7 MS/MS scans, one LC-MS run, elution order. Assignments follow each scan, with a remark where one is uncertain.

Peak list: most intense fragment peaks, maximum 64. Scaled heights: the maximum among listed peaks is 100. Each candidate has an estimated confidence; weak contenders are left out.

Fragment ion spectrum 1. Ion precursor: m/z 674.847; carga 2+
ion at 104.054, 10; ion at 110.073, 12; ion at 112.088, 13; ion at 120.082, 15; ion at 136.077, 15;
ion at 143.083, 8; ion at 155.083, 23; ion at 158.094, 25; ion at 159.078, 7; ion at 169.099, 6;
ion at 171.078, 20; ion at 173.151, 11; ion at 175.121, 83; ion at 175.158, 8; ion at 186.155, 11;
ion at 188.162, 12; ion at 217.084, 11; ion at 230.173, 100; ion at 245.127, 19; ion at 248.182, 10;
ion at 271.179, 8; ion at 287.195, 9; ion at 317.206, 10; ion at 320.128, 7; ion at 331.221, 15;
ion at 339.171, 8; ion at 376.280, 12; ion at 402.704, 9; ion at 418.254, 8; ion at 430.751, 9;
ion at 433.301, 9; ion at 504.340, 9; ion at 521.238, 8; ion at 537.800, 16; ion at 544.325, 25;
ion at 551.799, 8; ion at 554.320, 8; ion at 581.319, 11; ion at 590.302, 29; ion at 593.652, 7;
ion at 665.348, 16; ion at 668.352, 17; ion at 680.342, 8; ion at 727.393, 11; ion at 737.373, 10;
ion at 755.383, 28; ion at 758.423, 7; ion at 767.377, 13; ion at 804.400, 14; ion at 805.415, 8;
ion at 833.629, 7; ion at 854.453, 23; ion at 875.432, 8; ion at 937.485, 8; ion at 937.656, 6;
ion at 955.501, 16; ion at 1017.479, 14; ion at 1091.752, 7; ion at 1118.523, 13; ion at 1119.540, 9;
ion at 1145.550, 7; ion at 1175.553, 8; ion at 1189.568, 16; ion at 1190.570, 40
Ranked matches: {"(+229.16)-TSYSSVTMSR with an M+1 precursor": 0.90}
Monoisotopic mass: 1346.6703 Da | Protein: Keratin, type II cytoskeletal 79 (Krt79, Q8VED5)
Identified fragments:
ion at 104.054, 10 (M immonium); ion at 110.073, 12 (none); ion at 112.088, 13 (R-NH3 immonium); ion at 120.082, 15 (none); ion at 136.077, 15 (Y immonium);
ion at 143.083, 8 (none); ion at 155.083, 23 (none); ion at 158.094, 25 (y1-NH3); ion at 159.078, 7 (none); ion at 169.099, 6 (none);
ion at 171.078, 20 (none); ion at 173.151, 11 (none); ion at 175.121, 83 (y1); ion at 175.158, 8 (none); ion at 186.155, 11 (none);
ion at 188.162, 12 (none); ion at 217.084, 11 (none); ion at 230.173, 100 (intact tag); ion at 245.127, 19 (y2-NH3); ion at 248.182, 10 (none);
ion at 271.179, 8 (none); ion at 287.195, 9 (none); ion at 317.206, 10 (none); ion at 320.128, 7 (int(TMS)); ion at 331.221, 15 (b1);
ion at 339.171, 8 (none); ion at 376.280, 12 (none); ion at 402.704, 9 (none); ion at 418.254, 8 (b2); ion at 430.751, 9 (none);
ion at 433.301, 9 (none); ion at 504.340, 9 (none); ion at 521.238, 8 (none); ion at 537.800, 16 (none); ion at 544.325, 25 (none);
ion at 551.799, 8 (none); ion at 554.320, 8 (none); ion at 581.319, 11 (b3); ion at 590.302, 29 (none); ion at 593.652, 7 (none);
ion at 665.348, 16 (precursor-H2O(2+)); ion at 668.352, 17 (b4); ion at 680.342, 8 (y6); ion at 727.393, 11 (a5); ion at 737.373, 10 (b5-H2O);
ion at 755.383, 28 (b5); ion at 758.423, 7 (none); ion at 767.377, 13 (y7); ion at 804.400, 14 (none); ion at 805.415, 8 (none);
ion at 833.629, 7 (none); ion at 854.453, 23 (b6); ion at 875.432, 8 (none); ion at 937.485, 8 (b7-H2O); ion at 937.656, 6 (none);
ion at 955.501, 16 (b7); ion at 1017.479, 14 (y9); ion at 1091.752, 7 (none); ion at 1118.523, 13 (none); ion at 1119.540, 9 (none);
ion at 1145.550, 7 (none); ion at 1175.553, 8 (none); ion at 1189.568, 16 (none); ion at 1190.570, 40 (none)

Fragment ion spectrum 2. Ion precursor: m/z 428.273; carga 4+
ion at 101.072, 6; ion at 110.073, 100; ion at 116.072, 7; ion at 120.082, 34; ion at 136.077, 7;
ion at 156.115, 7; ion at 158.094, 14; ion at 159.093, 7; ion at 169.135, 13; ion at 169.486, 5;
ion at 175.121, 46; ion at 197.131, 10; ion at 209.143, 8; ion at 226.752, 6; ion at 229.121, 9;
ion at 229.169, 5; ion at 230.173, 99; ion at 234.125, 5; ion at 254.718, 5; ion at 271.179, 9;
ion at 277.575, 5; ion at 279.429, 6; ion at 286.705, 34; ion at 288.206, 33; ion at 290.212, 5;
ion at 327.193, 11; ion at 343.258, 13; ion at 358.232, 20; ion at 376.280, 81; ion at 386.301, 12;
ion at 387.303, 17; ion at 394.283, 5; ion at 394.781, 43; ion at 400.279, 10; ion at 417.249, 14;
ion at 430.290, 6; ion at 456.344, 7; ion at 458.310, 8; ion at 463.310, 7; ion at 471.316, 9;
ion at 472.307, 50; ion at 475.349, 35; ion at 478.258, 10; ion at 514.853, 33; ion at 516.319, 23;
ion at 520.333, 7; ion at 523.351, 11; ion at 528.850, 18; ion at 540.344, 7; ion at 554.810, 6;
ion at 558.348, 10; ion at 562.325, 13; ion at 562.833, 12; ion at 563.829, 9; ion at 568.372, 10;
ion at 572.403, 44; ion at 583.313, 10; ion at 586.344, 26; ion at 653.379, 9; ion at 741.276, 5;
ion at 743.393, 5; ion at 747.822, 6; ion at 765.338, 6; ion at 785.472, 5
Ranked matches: {"(+229.16)-QIDK(+229.16)LHVELR with an M+1 precursor": 0.99}
Monoisotopic mass: 1708.0401 Da | Protein: Periplakin (Ppl, Q9R269)
Identified fragments:
ion at 101.072, 6 (Q immonium); ion at 110.073, 100 (H immonium); ion at 116.072, 7 (none); ion at 120.082, 34 (none); ion at 136.077, 7 (none);
ion at 156.115, 7 (none); ion at 158.094, 14 (y1-NH3); ion at 159.093, 7 (none); ion at 169.135, 13 (none); ion at 169.486, 5 (none);
ion at 175.121, 46 (y1); ion at 197.131, 10 (none); ion at 209.143, 8 (none); ion at 226.752, 6 (none); ion at 229.121, 9 (none);
ion at 229.169, 5 (none); ion at 230.173, 99 (intact tag); ion at 234.125, 5 (none); ion at 254.718, 5 (none); ion at 271.179, 9 (y2-NH3);
ion at 277.575, 5 (none); ion at 279.429, 6 (none); ion at 286.705, 34 (none); ion at 288.206, 33 (y2); ion at 290.212, 5 (none);
ion at 327.193, 11 (y5(2+)); ion at 343.258, 13 (none); ion at 358.232, 20 (b1); ion at 376.280, 81 (none); ion at 386.301, 12 (none);
ion at 387.303, 17 (none); ion at 394.283, 5 (none); ion at 394.781, 43 (none); ion at 400.279, 10 (none); ion at 417.249, 14 (y3);
ion at 430.290, 6 (none); ion at 456.344, 7 (none); ion at 458.310, 8 (none); ion at 463.310, 7 (none); ion at 471.316, 9 (b2);
ion at 472.307, 50 (b4(2+)); ion at 475.349, 35 (none); ion at 478.258, 10 (none); ion at 514.853, 33 (none); ion at 516.319, 23 (y4);
ion at 520.333, 7 (b5-NH3(2+)); ion at 523.351, 11 (none); ion at 528.850, 18 (b5(2+)); ion at 540.344, 7 (none); ion at 554.810, 6 (none);
ion at 558.348, 10 (a3); ion at 562.325, 13 (none); ion at 562.833, 12 (none); ion at 563.829, 9 (none); ion at 568.372, 10 (none);
ion at 572.403, 44 (none); ion at 583.313, 10 (none); ion at 586.344, 26 (b3); ion at 653.379, 9 (y5); ion at 741.276, 5 (none);
ion at 743.393, 5 (none); ion at 747.822, 6 (none); ion at 765.338, 6 (none); ion at 785.472, 5 (none)

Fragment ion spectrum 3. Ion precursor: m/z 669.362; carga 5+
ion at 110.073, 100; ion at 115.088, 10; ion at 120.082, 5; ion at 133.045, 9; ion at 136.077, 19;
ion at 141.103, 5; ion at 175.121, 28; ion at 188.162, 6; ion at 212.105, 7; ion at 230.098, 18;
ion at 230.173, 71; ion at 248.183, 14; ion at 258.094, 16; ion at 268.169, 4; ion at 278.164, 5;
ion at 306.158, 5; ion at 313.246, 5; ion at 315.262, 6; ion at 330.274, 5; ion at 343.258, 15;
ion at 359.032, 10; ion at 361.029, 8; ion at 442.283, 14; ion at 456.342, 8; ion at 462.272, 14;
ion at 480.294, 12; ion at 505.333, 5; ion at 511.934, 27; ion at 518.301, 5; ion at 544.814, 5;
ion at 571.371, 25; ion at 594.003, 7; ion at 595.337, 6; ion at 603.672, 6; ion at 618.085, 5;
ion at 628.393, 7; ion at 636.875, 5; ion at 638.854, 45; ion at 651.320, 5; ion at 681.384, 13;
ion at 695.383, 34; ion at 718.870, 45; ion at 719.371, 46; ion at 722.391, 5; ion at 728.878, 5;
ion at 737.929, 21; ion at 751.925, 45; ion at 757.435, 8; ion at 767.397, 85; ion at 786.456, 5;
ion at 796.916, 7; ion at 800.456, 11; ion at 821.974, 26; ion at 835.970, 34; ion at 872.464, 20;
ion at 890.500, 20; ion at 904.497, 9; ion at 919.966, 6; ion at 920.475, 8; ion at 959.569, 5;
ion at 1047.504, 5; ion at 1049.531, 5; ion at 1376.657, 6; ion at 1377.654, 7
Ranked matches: {"(+229.16)-LLDGEDC(+57.02)K(+229.16)LPAHPC(+57.02)STEC(+57.02)K(+229.16)PAVR with an M+2 precursor": 0.99}
Monoisotopic mass: 3339.7346 Da | Protein: Keratin, type I cuticular Ha6 (Krt36, B1AQ75)
Identified fragments:
ion at 110.073, 100 (H immonium); ion at 115.088, 10 (none); ion at 120.082, 5 (none); ion at 133.045, 9 (C(cam) immonium); ion at 136.077, 19 (none);
ion at 141.103, 5 (none); ion at 175.121, 28 (y1); ion at 188.162, 6 (none); ion at 212.105, 7 (none); ion at 230.098, 18 (int(PC(+57.02)-CO));
ion at 230.173, 71 (intact tag); ion at 248.183, 14 (none); ion at 258.094, 16 (int(PC(+57.02))); ion at 268.169, 4 (int(PAV)); ion at 278.164, 5 (none);
ion at 306.158, 5 (int(PAH)); ion at 313.246, 5 (none); ion at 315.262, 6 (a1); ion at 330.274, 5 (none); ion at 343.258, 15 (b1);
ion at 359.032, 10 (none); ion at 361.029, 8 (none); ion at 442.283, 14 (y4); ion at 456.342, 8 (b2); ion at 462.272, 14 (none);
ion at 480.294, 12 (y6(2+)); ion at 505.333, 5 (none); ion at 511.934, 27 (y11(3+)); ion at 518.301, 5 (int(C(+57.02)K(+229.16))); ion at 544.814, 5 (y7(2+));
ion at 571.371, 25 (b3); ion at 594.003, 7 (none); ion at 595.337, 6 (y8(2+)); ion at 603.672, 6 (none); ion at 618.085, 5 (none);
ion at 628.393, 7 (b4); ion at 636.875, 5 (none); ion at 638.854, 45 (y9(2+)); ion at 651.320, 5 (none); ion at 681.384, 13 (none);
ion at 695.383, 34 (b8(2+)); ion at 718.870, 45 (y10(2+)); ion at 719.371, 46 (y10(2+) iso1); ion at 722.391, 5 (none); ion at 728.878, 5 (none);
ion at 737.929, 21 (none); ion at 751.925, 45 (b9(2+)); ion at 757.435, 8 (b5); ion at 767.397, 85 (y11(2+)); ion at 786.456, 5 (none);
ion at 796.916, 7 (none); ion at 800.456, 11 (b10(2+)); ion at 821.974, 26 (none); ion at 835.970, 34 (b11(2+)); ion at 872.464, 20 (b6);
ion at 890.500, 20 (none); ion at 904.497, 9 (b12(2+)); ion at 919.966, 6 (y14(2+)); ion at 920.475, 8 (y14(2+) iso1); ion at 959.569, 5 (y6);
ion at 1047.504, 5 (none); ion at 1049.531, 5 (none); ion at 1376.657, 6 (none); ion at 1377.654, 7 (none)

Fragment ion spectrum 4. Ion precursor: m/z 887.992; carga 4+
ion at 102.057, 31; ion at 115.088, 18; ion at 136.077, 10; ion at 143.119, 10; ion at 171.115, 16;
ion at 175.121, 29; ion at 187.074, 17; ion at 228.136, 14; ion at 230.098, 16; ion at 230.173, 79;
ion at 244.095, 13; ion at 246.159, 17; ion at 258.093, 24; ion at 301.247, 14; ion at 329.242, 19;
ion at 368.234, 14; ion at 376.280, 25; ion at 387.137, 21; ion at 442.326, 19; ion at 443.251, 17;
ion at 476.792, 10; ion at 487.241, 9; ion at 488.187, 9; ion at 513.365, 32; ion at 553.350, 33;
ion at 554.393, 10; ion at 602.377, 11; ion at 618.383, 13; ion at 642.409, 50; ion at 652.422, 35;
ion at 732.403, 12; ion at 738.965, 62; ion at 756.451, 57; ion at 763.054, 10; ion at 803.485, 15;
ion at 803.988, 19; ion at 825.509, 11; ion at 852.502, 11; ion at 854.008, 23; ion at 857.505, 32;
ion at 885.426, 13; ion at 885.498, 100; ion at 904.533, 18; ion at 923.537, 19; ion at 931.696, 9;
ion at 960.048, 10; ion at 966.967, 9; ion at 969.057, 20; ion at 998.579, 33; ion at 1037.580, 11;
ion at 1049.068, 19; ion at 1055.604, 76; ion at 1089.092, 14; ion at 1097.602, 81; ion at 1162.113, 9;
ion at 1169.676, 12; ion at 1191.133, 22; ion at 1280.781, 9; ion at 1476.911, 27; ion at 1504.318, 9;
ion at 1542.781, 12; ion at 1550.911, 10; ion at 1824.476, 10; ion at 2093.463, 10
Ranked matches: {"(+229.16)-VLAENEIGIGEPC(+57.02)ETTEPVK(+229.16)AAEVPAPIR with an M+1 precursor": 0.99}
Monoisotopic mass: 3546.9009 Da | Protein: Titin (Ttn, A2ASS6)
Identified fragments:
ion at 102.057, 31 (E immonium); ion at 115.088, 18 (none); ion at 136.077, 10 (none); ion at 143.119, 10 (int(IG-CO)); ion at 171.115, 16 (int(IG));
ion at 175.121, 29 (y1); ion at 187.074, 17 (int(GE)); ion at 228.136, 14 (int(GIG)); ion at 230.098, 16 (int(PC(+57.02)-CO)); ion at 230.173, 79 (intact tag);
ion at 244.095, 13 (int(EN)); ion at 246.159, 17 (none); ion at 258.093, 24 (int(PC(+57.02))); ion at 301.247, 14 (a1); ion at 329.242, 19 (b1);
ion at 368.234, 14 (y3-NH3); ion at 376.280, 25 (none); ion at 387.137, 21 (int(EPC(+57.02))); ion at 442.326, 19 (b2); ion at 443.251, 17 (none);
ion at 476.792, 10 (none); ion at 487.241, 9 (none); ion at 488.187, 9 (int(PC(+57.02)ET)); ion at 513.365, 32 (b3); ion at 553.350, 33 (y5);
ion at 554.393, 10 (int(PVK(+229.16))); ion at 602.377, 11 (none); ion at 618.383, 13 (none); ion at 642.409, 50 (b4); ion at 652.422, 35 (y6);
ion at 732.403, 12 (none); ion at 738.965, 62 (y12(2+)); ion at 756.451, 57 (b5); ion at 763.054, 10 (none); ion at 803.485, 15 (y13(2+));
ion at 803.988, 19 (y13(2+) iso1); ion at 825.509, 11 (int(PVK(+229.16)AAE)); ion at 852.502, 11 (y8); ion at 854.008, 23 (y14(2+)); ion at 857.505, 32 (a6);
ion at 885.426, 13 (none); ion at 885.498, 100 (b6); ion at 904.533, 18 (y15(2+)); ion at 923.537, 19 (y9); ion at 931.696, 9 (none);
ion at 960.048, 10 (y16-H2O(2+)); ion at 966.967, 9 (none); ion at 969.057, 20 (y16(2+)); ion at 998.579, 33 (b7); ion at 1037.580, 11 (b8-H2O);
ion at 1049.068, 19 (y17(2+)); ion at 1055.604, 76 (b8); ion at 1089.092, 14 (y18-NH3(2+)); ion at 1097.602, 81 (y18(2+)); ion at 1162.113, 9 (y19(2+));
ion at 1169.676, 12 (none); ion at 1191.133, 22 (none); ion at 1280.781, 9 (y10); ion at 1476.911, 27 (y12); ion at 1504.318, 9 (none);
ion at 1542.781, 12 (none); ion at 1550.911, 10 (none); ion at 1824.476, 10 (none); ion at 2093.463, 10 (none)

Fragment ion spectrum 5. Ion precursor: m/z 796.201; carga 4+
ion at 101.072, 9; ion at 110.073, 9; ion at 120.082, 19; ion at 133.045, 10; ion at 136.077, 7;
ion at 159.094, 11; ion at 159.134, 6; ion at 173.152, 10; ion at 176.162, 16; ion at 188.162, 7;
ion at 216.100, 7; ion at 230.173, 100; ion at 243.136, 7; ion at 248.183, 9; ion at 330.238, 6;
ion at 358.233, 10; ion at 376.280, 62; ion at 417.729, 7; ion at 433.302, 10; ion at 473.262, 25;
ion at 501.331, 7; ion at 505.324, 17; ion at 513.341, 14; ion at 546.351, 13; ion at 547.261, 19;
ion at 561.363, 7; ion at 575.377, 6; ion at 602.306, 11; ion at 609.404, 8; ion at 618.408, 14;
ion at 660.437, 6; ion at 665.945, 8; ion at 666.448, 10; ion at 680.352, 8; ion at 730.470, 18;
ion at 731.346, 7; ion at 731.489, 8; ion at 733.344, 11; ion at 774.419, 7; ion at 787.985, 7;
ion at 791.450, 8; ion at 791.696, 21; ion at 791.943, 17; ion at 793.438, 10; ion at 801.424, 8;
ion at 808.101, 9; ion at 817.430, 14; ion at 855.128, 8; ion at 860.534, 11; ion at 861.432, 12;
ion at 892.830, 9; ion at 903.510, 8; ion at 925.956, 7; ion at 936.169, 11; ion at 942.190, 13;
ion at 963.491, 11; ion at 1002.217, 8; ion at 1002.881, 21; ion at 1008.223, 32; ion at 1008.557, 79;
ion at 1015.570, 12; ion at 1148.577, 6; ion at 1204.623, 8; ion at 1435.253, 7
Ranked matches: {"(+229.16)-QDEEC(+57.02)GTLSK(+229.16)DELK(+229.16)ELLEK(+229.16) with an M+1 precursor": 0.99}
Monoisotopic mass: 3179.7407 Da | Protein: Filaggrin-2 (Flg2, Q2VIS4)
Identified fragments:
ion at 101.072, 9 (Q immonium); ion at 110.073, 9 (none); ion at 120.082, 19 (none); ion at 133.045, 10 (C(cam) immonium); ion at 136.077, 7 (none);
ion at 159.094, 11 (none); ion at 159.134, 6 (none); ion at 173.152, 10 (none); ion at 176.162, 16 (none); ion at 188.162, 7 (none);
ion at 216.100, 7 (none); ion at 230.173, 100 (intact tag); ion at 243.136, 7 (none); ion at 248.183, 9 (none); ion at 330.238, 6 (a1);
ion at 358.233, 10 (b1); ion at 376.280, 62 (y1); ion at 417.729, 7 (none); ion at 433.302, 10 (none); ion at 473.262, 25 (b2);
ion at 501.331, 7 (none); ion at 505.324, 17 (y2); ion at 513.341, 14 (none); ion at 546.351, 13 (none); ion at 547.261, 19 (none);
ion at 561.363, 7 (none); ion at 575.377, 6 (none); ion at 602.306, 11 (b3); ion at 609.404, 8 (y6(2+)); ion at 618.408, 14 (y3);
ion at 660.437, 6 (none); ion at 665.945, 8 (y7(2+)); ion at 666.448, 10 (y7(2+) iso1); ion at 680.352, 8 (none); ion at 730.470, 18 (y8(2+));
ion at 731.346, 7 (b4); ion at 731.489, 8 (y4); ion at 733.344, 11 (none); ion at 774.419, 7 (b14(3+)); ion at 787.985, 7 (y9(2+));
ion at 791.450, 8 (precursor-H2O(4+)); ion at 791.696, 21 (precursor-NH3(4+)); ion at 791.943, 17 (precursor-NH3(4+) iso1); ion at 793.438, 10 (none); ion at 801.424, 8 (none);
ion at 808.101, 9 (none); ion at 817.430, 14 (b15(3+)); ion at 855.128, 8 (b16(3+)); ion at 860.534, 11 (y5); ion at 861.432, 12 (b11(2+));
ion at 892.830, 9 (b17(3+)); ion at 903.510, 8 (y17(3+)); ion at 925.956, 7 (b12(2+)); ion at 936.169, 11 (none); ion at 942.190, 13 (none);
ion at 963.491, 11 (none); ion at 1002.217, 8 (none); ion at 1002.881, 21 (none); ion at 1008.223, 32 (none); ion at 1008.557, 79 (none);
ion at 1015.570, 12 (none); ion at 1148.577, 6 (none); ion at 1204.623, 8 (none); ion at 1435.253, 7 (none)

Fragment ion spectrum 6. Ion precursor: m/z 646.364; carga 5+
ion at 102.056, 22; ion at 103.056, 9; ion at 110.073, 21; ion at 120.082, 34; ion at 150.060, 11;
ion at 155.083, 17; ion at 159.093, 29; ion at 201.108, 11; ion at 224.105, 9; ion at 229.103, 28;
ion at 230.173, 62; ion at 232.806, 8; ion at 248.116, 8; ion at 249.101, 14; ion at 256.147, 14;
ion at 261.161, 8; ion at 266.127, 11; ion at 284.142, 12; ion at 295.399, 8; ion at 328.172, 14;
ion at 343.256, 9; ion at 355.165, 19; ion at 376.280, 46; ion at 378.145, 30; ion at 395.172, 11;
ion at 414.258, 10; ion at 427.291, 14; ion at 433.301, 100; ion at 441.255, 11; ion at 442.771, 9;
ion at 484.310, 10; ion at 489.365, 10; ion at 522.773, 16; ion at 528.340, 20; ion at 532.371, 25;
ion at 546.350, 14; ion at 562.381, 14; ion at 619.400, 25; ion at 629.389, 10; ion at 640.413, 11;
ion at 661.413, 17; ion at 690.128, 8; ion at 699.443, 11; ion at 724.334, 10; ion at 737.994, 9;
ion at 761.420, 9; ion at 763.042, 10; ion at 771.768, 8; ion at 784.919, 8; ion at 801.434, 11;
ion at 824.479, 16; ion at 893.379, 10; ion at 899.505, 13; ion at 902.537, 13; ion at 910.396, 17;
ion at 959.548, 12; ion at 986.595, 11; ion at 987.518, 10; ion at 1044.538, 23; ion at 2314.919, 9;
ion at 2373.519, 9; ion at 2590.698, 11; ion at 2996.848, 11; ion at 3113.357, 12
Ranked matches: {"QHEITDGEITSK(+229.16)PMVLFLGPWSVGK(+229.16)": 0.90}
Monoisotopic mass: 3226.7466 Da | Protein: Sarcalumenin (Srl, Q7TQ48)
Identified fragments:
ion at 102.056, 22 (E immonium); ion at 103.056, 9 (none); ion at 110.073, 21 (H immonium); ion at 120.082, 34 (F immonium); ion at 150.060, 11 (none);
ion at 155.083, 17 (int(GP)); ion at 159.093, 29 (W immonium); ion at 201.108, 11 (int(PM-CO)); ion at 224.105, 9 (none); ion at 229.103, 28 (int(PM));
ion at 230.173, 62 (intact tag); ion at 232.806, 8 (none); ion at 248.116, 8 (b2-H2O); ion at 249.101, 14 (b2-NH3); ion at 256.147, 14 (int(PW-CO));
ion at 261.161, 8 (int(LF)); ion at 266.127, 11 (b2); ion at 284.142, 12 (int(PW)); ion at 295.399, 8 (none); ion at 328.172, 14 (int(PMV));
ion at 343.256, 9 (none); ion at 355.165, 19 (none); ion at 376.280, 46 (y1); ion at 378.145, 30 (b3-NH3); ion at 395.172, 11 (b3);
ion at 414.258, 10 (none); ion at 427.291, 14 (none); ion at 433.301, 100 (y2); ion at 441.255, 11 (int(PMVL)); ion at 442.771, 9 (y6-H2O(2+));
ion at 484.310, 10 (none); ion at 489.365, 10 (none); ion at 522.773, 16 (none); ion at 528.340, 20 (int(TSK(+229.16)-H2O)); ion at 532.371, 25 (y3);
ion at 546.350, 14 (int(TSK(+229.16))); ion at 562.381, 14 (none); ion at 619.400, 25 (y4); ion at 629.389, 10 (none); ion at 640.413, 11 (none);
ion at 661.413, 17 (none); ion at 690.128, 8 (none); ion at 699.443, 11 (none); ion at 724.334, 10 (b6); ion at 737.994, 9 (none);
ion at 761.420, 9 (none); ion at 763.042, 10 (none); ion at 771.768, 8 (none); ion at 784.919, 8 (b12(2+)); ion at 801.434, 11 (none);
ion at 824.479, 16 (none); ion at 893.379, 10 (b8-NH3); ion at 899.505, 13 (none); ion at 902.537, 13 (y6); ion at 910.396, 17 (b8);
ion at 959.548, 12 (none); ion at 986.595, 11 (none); ion at 987.518, 10 (none); ion at 1044.538, 23 (none); ion at 2314.919, 9 (none);
ion at 2373.519, 9 (none); ion at 2590.698, 11 (none); ion at 2996.848, 11 (none); ion at 3113.357, 12 (none)

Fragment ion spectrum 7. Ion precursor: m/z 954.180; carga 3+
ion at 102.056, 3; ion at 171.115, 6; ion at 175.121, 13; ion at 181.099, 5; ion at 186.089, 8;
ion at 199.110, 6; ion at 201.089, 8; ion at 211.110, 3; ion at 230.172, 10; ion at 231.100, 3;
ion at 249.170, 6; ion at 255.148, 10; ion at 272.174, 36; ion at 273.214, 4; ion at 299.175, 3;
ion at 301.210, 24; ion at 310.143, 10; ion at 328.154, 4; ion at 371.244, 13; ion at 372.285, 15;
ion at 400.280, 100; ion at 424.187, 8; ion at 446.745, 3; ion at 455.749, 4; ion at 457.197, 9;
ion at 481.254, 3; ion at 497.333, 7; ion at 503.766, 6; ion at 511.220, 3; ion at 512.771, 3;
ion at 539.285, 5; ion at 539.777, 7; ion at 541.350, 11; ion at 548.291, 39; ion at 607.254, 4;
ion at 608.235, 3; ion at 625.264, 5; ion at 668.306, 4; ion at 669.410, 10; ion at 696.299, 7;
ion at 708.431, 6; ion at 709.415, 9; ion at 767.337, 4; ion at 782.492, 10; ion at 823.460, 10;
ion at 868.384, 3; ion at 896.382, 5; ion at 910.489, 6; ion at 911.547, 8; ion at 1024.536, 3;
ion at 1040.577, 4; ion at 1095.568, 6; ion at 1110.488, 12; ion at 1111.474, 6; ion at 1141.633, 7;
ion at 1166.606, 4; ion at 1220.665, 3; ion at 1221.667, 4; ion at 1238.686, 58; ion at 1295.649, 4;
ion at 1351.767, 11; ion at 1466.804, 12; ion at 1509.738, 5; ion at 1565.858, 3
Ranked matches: {"(+229.16)-AVPPN(+0.98)NSNAAEVDLPTEELQGLVPR": 0.55, "(+229.16)-AVPPNN(+0.98)SNAAEVDLPTEELQGLVPR": 0.40}
Protein: Coagulation factor XIII A chain (F13a1, Q8BH61)
Identified fragments under the best match:
ion at 102.056, 3 (E immonium); ion at 171.115, 6 (int(GL)); ion at 175.121, 13 (y1); ion at 181.099, 5 (int(PT-H2O)); ion at 186.089, 8 (int(NA));
ion at 199.110, 6 (int(PT)); ion at 201.089, 8 (int(AE)); ion at 211.110, 3 (none); ion at 230.172, 10 (intact tag); ion at 231.100, 3 (int(TE));
ion at 249.170, 6 (none); ion at 255.148, 10 (y2-NH3); ion at 272.174, 36 (y2); ion at 273.214, 4 (a1); ion at 299.175, 3 (int(LQG));
ion at 301.210, 24 (b1); ion at 310.143, 10 (int(PPN(+0.98))); ion at 328.154, 4 (int(PTE)); ion at 371.244, 13 (y3); ion at 372.285, 15 (a2);
ion at 400.280, 100 (b2); ion at 424.187, 8 (int(PPN(+0.98)N)); ion at 446.745, 3 (none); ion at 455.749, 4 (none); ion at 457.197, 9 (int(PTEE));
ion at 481.254, 3 (none); ion at 497.333, 7 (b3); ion at 503.766, 6 (none); ion at 511.220, 3 (int(PPN(+0.98)NS)); ion at 512.771, 3 (none);
ion at 539.285, 5 (none); ion at 539.777, 7 (none); ion at 541.350, 11 (y5); ion at 548.291, 39 (none); ion at 607.254, 4 (none);
ion at 608.235, 3 (none); ion at 625.264, 5 (int(PPN(+0.98)NSN)); ion at 668.306, 4 (none); ion at 669.410, 10 (y6); ion at 696.299, 7 (none);
ion at 708.431, 6 (none); ion at 709.415, 9 (b5); ion at 767.337, 4 (none); ion at 782.492, 10 (y7); ion at 823.460, 10 (b6);
ion at 868.384, 3 (none); ion at 896.382, 5 (none); ion at 910.489, 6 (b7); ion at 911.547, 8 (y8); ion at 1024.536, 3 (b8);
ion at 1040.577, 4 (y9); ion at 1095.568, 6 (b9); ion at 1110.488, 12 (none); ion at 1111.474, 6 (none); ion at 1141.633, 7 (y10);
ion at 1166.606, 4 (b10); ion at 1220.665, 3 (y11-H2O); ion at 1221.667, 4 (y11-NH3); ion at 1238.686, 58 (y11); ion at 1295.649, 4 (b11);
ion at 1351.767, 11 (y12); ion at 1466.804, 12 (y13); ion at 1509.738, 5 (b13); ion at 1565.858, 3 (y14)

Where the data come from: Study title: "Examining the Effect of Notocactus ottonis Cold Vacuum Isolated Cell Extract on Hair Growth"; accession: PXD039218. Conditions of this sample: organism: Mus musculus; material: skin; treatment: vehicle (propylene glycol, ethanol, water); time: 1 week; fraction: 4. The protein sample was treated with trypsin for digestion. The instrument in this experiment was Q Exactive; ions were fragmented by HCD.